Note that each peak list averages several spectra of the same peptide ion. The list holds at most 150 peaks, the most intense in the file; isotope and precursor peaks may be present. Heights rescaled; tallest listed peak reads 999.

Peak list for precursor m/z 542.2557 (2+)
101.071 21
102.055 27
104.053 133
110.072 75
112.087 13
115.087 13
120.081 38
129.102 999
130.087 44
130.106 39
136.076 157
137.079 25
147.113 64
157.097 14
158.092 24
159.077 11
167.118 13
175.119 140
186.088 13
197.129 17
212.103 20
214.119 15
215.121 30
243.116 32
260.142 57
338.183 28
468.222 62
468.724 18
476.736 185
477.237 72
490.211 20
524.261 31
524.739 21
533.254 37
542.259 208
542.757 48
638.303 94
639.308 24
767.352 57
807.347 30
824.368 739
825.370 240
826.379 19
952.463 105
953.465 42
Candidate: MKGENWYR (confidence 99%)
Modifications: none | Formula: C48H70N14O13S | Matched intensity: 64% | Cleavages seen: 7 of 7 | Taxon: Escherichia coli
Annotation: 175.119 = y1, 338.183 = y2, 524.261 = y3, 638.303 = y4, 767.352 = y5, 824.368 = y6, 952.463 = y7, 476.736 = y7^2, 260.142 = b2, 158.092 = y1-NH3, 807.347 = y6-NH3, 468.222 = y7-NH3^2, 243.116 = b2-NH3, 533.254 = parent-H2O^2, 542.259 = parent^2, 102.055 = imm. E, 104.053 = imm. M, 112.087 = imm. R-NH3, 136.076 = imm. Y, 137.079 = imm. Y M+1, 468.724 = y7-NH3^2 M+1, 477.237 = y7^2 M+1, 542.757 = parent^2 M+1, 639.308 = y4 M+1, 825.370 = y6 M+1, 826.379 = y6 M+2, 953.465 = y7 M+1

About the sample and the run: Sample source (organism): Escherichia coli. Fragmentation: HCD.